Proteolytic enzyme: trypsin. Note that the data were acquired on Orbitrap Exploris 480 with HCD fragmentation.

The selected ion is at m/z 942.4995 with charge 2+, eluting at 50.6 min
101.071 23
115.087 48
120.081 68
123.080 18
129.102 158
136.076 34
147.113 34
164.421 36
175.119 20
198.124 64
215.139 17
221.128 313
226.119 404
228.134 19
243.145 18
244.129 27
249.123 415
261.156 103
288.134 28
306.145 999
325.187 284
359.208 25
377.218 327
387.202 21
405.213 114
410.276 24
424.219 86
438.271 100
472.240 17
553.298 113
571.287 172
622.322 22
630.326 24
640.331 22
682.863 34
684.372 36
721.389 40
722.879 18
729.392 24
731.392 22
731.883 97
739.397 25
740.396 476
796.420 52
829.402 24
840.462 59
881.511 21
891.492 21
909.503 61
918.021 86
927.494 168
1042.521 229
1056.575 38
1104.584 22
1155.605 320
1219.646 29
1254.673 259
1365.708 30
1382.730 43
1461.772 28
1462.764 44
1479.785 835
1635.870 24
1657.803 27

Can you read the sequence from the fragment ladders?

Precursor m/z = 942.4995, charge = 2+, neutral mass = 1882.984 Da.

y ladder, starting at 19.018 for water plus a proton, read from the C-terminus:
y1 147.113: +128.095 = K
y2 261.156: +114.043 = N
y3 424.219: +163.063 = Y
y4 571.287: +147.068 = F
y5 684.372: +113.085 = L/I
y? 840.462: +156.090 = a gap that could be R, or G + V
y? 927.494: +87.032 = S
y? 1042.521: +115.027 = D
y? 1155.605: +113.084 = L/I
y? 1254.673: +99.068 = V
y? 1382.730: +128.057 = Q
y? 1479.785: +97.055 = P
y? 1635.870: +156.085 = a gap that could be R, or G + V
Delta (MH+ - last y): 248.12 = a gap that could be F + T

Beginning at a proton (1.007), read the b ions from the N-terminus:
b2 249.123: +248.116 = a gap that could be F + T
b3 306.145: +57.022 = G
b4 405.213: +99.068 = V
b6 630.326: +225.113 = a gap that could be P + Q
b7 729.392: +99.066 = V

What the steps support is (248.116 Da)GVPQVLDS(156.090 Da)LFYNK; they leave the rest open. Any L could be I.

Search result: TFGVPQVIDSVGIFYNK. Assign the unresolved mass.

- TF: calculated 248.116, observed 248.116
- VG: calculated 156.090, observed 156.090
Total: 1882.983 Da calculated, 1882.984 Da from the precursor.

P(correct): 99%
Peaks accounted for: 147.113 (y1 +K); 261.156 (y2 +N); 424.219 (y3 +Y); 571.287 (y4 +F); 684.372 (y5 +I); 840.462 (y7 +VG); 927.494 (y8 +S); 1042.521 (y9 +D); 1155.605 (y10 +I); 1254.673 (y11 +V); 1382.730 (y12 +Q); 1479.785 (y13 +P); 740.396 (y13^2); 1635.870 (y15 +GV); 249.123 (b2 +TF); 306.145 (b3 +G); 405.213 (b4 +V); 630.326 (b6 +PQ); 729.392 (b7 +V); 129.102 (y1-H2O); 243.145 (y2-H2O); 244.129 (y2-NH3); 1365.708 (y12-NH3); 682.863 (y12-H2O^2); 1461.772 (y13-H2O); 1462.764 (y13-NH3); 731.392 (y13-H2O^2); 731.883 (y13-NH3^2); 288.134 (b3-H2O); 387.202 (b4-H2O); 221.128 (a2); 377.218 (a4); 198.124 (internal PQ-CO); 226.119 (internal PQ); 228.134 (internal QV); 325.187 (internal VPQ); 438.271 (internal PQVI); 553.298 (internal PQVID); 640.331 (internal PQVIDS); 101.071 (Imm-Q); 120.081 (Imm-F); 136.076 (Imm-Y)